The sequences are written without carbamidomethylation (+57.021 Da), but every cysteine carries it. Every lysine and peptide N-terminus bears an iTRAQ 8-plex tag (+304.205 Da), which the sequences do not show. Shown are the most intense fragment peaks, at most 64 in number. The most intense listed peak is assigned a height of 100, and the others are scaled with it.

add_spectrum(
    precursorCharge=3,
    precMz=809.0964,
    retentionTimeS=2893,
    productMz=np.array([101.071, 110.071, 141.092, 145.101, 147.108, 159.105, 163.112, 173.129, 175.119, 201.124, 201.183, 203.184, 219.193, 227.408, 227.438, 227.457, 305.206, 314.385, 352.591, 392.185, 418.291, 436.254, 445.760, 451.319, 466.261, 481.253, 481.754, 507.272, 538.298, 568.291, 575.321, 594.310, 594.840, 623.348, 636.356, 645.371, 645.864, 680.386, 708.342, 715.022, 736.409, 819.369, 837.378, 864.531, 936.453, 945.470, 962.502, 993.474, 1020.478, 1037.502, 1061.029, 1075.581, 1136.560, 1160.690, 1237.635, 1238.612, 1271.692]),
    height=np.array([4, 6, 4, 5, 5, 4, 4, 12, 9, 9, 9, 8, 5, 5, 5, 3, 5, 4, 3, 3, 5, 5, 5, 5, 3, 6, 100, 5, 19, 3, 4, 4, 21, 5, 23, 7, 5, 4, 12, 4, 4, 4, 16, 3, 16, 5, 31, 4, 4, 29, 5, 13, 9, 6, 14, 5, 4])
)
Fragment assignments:
mz,ion
481.754,b6²⁺
962.502,b6
1037.502,y9
636.356,b9-H2O²⁺
594.840,b8²⁺
538.298,b7²⁺
837.378,y7
936.453,y8
1237.635,y11
1075.581,b7
708.342,y6
173.129,internal TV-CO
201.124,internal TV
175.119,y1
1136.560,y10
645.371,b9²⁺
507.272,y4
436.254,b1
945.470,b6-NH3
1271.692,b9-H2O
819.369,y7-H2O
575.321,b2-NH3
736.409,b11-H2O²⁺
101.071,immonium Q
1020.478,y9-NH3
Likeliest peptide: MRPASDILTVTVENSQGFR, 0.99
Chemical formula: C97[13C]7H173N30[15N]O33S; Precursor error: -2.6 ppm; Backbone bonds with an ion: 11 of 18; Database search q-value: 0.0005; Organism: Capra hircus; Observed mass: 2424.267 Da; Stretches of unproven order: R2-D6, N14-S15, Q16-F18

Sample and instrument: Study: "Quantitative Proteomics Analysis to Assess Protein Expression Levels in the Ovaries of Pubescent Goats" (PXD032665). Biological source: Capra hircus. Sample conditions: strain: Anhui white goat; material: ovary; itraq mix: prepubertal and pubertal ovaries. Protease used: trypsin. The measurements were made on Q Exactive HF.